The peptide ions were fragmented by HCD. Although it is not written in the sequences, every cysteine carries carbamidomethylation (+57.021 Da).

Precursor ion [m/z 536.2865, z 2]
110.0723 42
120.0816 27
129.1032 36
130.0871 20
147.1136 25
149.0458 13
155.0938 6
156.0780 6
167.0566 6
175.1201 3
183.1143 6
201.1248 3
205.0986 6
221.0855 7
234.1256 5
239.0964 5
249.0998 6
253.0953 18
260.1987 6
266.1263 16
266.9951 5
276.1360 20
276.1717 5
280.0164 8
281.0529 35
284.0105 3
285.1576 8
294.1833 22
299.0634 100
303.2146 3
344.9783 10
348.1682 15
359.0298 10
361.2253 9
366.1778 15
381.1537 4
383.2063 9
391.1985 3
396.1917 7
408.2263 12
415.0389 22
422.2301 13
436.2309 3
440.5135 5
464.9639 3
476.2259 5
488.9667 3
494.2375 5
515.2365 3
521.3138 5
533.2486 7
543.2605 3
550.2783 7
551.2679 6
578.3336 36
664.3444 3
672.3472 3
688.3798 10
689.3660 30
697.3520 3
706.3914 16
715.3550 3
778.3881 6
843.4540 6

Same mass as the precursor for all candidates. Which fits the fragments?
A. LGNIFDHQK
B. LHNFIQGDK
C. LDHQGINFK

(C)

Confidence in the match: near certain
Peak identities: 147.1136 y1 +K, 294.1833 y2 +F, 408.2263 y3 +N, 521.3138 y4 +I, 578.3336 y5 +G, 706.3914 y6 +Q, 843.4540 y7 +H, 422.2301 y7^2, 366.1778 b3 +LDH, 494.2375 b4 +Q, 276.1360 b5^2 +G, 664.3444 b6 +I, 778.3881 b7 +N, 129.1032 y1-18, 130.0871 y1-17, 276.1717 y2-18, 391.1985 y3-17, 689.3660 y6-17, 348.1682 b3-18, 476.2259 b4-18, 533.2486 b5-18, 201.1248 a2, 253.0953 int. DH, 266.1263 int. HQ, 285.1576 int. GIN, 381.1537 int. DHQ, 436.2309 int. HQGI, 110.0723 H immonium, 120.0816 F immonium